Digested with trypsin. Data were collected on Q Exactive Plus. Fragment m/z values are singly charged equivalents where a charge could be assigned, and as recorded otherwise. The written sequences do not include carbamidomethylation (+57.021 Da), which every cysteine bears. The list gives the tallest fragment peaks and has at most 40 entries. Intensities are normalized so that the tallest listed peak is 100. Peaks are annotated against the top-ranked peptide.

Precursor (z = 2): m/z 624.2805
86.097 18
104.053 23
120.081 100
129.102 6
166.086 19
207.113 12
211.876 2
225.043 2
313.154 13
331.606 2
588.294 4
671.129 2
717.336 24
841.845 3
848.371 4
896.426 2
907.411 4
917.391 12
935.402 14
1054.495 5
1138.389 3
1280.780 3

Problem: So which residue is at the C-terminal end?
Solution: It is phenylalanine (F).

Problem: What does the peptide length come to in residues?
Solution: 11 amino acid residues.

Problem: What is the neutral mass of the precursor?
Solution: Neutral mass = 2 × (m/z − 1.00728) = 1246.546 Da.

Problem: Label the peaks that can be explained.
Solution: 104.053 imm(M), 120.081 imm(F), 166.086 y1, 313.154 y2, 588.294 b6, 717.336 b7, 848.371 b8, 907.411 a9, 917.391 b9-H2O, 935.402 b9

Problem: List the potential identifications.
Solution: RMATAGEMSFF [high, 99%]

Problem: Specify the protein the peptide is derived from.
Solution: 50S ribosomal protein L10e (rpl10e, A0A060HGS7), residues 69 to 79.